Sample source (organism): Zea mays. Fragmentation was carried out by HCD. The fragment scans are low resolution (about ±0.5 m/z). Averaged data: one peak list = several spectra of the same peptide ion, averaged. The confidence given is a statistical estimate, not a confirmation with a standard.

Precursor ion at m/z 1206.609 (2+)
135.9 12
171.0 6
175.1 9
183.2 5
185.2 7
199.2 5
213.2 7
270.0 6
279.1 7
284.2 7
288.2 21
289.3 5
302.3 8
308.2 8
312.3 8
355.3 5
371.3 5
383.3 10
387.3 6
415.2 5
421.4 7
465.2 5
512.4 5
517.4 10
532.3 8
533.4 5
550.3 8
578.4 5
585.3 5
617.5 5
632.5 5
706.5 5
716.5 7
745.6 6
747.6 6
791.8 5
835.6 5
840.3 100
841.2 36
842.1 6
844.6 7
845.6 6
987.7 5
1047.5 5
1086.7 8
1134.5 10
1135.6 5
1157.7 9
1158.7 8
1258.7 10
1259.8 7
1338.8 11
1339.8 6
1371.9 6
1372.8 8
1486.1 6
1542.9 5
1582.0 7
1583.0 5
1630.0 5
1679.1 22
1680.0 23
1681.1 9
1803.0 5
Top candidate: LVVAVEGDSGFGFSAMEVETLVR
Match probability: 0.98
Also possible: none
Modifications: none
Chemical formula: C107H170N26O35S
Theoretical neutral mass: 2411.2043 Da
Intensity explained: 19%
Bond coverage: 11 of 22
Peaks accounted for: 175.1 (y1), 387.3 (y3), 617.5 (y5), 716.5 (y6), 1047.5 (y9), 1134.5 (y10), 1338.8 (y12), 1542.9 (y14), 213.2 (b2), 312.3 (b3), 383.3 (b4), 185.2 (a2), 284.2 (a3), 355.3 (a4), 1135.6 (y10 iso1), 1339.8 (y12 iso1)